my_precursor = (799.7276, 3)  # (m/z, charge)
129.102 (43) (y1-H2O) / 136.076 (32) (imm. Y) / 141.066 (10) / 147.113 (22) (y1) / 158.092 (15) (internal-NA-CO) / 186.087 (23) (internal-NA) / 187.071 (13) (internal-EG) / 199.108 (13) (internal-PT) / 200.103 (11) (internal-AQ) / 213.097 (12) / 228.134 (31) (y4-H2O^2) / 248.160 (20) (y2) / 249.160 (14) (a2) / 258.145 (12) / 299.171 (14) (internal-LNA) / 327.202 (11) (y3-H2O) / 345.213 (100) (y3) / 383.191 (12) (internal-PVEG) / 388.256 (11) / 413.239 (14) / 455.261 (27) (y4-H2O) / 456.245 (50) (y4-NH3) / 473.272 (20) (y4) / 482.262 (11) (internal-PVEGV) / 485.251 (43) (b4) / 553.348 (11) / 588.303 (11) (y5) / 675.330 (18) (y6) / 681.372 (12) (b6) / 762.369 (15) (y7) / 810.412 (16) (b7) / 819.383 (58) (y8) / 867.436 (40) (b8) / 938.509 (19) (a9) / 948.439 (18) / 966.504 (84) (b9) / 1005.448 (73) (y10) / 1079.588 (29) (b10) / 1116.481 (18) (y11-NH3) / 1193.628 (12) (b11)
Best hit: YLAHPVEGVLNAQGEGSSDQPTK (firm)
Modifications: none; Matched intensity: 91%; Order not fixed by the main ion series: Y1-H4, P5-V6, A12-Q13, G14-E15

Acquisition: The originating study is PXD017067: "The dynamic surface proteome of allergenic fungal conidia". Recorded for this sample: organism: Alternaria alternata; material: resting conidia. For digestion, trypsin was used. What were the spectra measured on? Q Exactive.